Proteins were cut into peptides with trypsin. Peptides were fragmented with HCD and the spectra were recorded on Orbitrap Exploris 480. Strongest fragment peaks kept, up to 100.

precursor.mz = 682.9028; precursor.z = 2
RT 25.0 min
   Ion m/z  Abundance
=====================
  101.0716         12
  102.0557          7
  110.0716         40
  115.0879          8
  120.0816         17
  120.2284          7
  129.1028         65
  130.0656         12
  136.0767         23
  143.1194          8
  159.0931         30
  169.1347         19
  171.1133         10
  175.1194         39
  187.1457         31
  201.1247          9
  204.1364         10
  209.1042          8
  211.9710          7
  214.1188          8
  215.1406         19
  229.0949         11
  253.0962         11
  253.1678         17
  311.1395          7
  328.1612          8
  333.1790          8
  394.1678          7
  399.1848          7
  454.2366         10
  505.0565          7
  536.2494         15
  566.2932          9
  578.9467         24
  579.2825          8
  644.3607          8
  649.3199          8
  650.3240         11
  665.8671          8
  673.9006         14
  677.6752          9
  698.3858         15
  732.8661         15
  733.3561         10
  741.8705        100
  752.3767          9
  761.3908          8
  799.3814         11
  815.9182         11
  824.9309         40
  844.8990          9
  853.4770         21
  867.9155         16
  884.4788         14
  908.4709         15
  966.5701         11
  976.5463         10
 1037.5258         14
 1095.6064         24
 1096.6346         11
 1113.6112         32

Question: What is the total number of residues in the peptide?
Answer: The peptide has 11 residues.

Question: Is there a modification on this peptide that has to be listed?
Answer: No, none to report.

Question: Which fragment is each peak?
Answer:
mz,ion
175.12,y(1)+ +R
853.48,y(7)+
966.57,y(8)+ +I
1095.61,y(9)+ +E
976.55,b(8)+
253.17,b(2)-NH3+
673.90,prec-H2O++
102.06,imm E
136.08,imm Y

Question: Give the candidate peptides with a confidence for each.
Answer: LREISYLTLTR
Conf.: 99%

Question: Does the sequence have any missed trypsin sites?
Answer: 1 in total, after R2.